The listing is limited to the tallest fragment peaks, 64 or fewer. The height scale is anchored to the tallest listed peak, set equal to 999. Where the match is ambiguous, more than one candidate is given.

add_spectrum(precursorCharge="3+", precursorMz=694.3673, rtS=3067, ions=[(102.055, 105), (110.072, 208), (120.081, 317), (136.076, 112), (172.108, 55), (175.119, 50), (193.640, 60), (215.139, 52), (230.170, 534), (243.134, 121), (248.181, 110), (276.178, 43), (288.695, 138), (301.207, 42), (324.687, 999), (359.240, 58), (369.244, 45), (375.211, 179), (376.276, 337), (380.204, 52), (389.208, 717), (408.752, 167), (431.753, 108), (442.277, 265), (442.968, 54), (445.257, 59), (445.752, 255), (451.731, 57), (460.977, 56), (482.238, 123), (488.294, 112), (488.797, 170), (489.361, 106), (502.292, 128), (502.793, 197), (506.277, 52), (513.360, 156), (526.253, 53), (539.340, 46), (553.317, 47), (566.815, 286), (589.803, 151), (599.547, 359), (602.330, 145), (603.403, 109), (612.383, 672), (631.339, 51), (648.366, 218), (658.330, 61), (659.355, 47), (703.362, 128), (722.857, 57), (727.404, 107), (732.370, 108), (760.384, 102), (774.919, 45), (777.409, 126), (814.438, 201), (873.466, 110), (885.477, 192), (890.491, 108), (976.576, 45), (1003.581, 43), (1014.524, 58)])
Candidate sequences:
1. (tmt)-RFDEILEASDGIM(ox)VAR(me), probable
Modifications: a TMT 6/10/11-plex tag on the N-terminus, oxidation on M13 and methylation on R16
Formula: C87[13C]4H150N23[15N]O29S
Theoretical neutral mass: 2080.0826 Da
Precursor mass error: -1.2 ppm
Bonds covered: 10 of 15
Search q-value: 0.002
Organism: Mus musculus
Residues the ladder does not order: F2-D3, S9-D10, G11-I12, V14-R16
Assignments: 359.240 [y3], 506.277 [y4], 193.640 [b1^2], 648.366 [b3], 324.687 [b3^2], 777.409 [b4], 389.208 [b4^2], 890.491 [b5], 445.752 [b5^2], 1003.581 [b6], 502.292 [b6^2], 566.815 [b7^2], 602.330 [b8^2], 703.362 [b10^2], 172.108 [y1-17], 442.277 [y4-64], 612.383 [y6-64], 659.355 [y6-17], 814.438 [y8-64], 885.477 [y9-64], 1014.524 [y10-64], 631.339 [b3-17], 760.384 [b4-17], 380.204 [b4-18^2], 873.466 [b5-17], 215.139 [int(EI-28)], 243.134 [int(EI)], 102.055 [immonium E], 120.081 [immonium F], 230.170 [tag ion]

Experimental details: The material is from Mus musculus. Protein cleavage by trypsin. Fragment spectra were generated by HCD and measured on Q Exactive.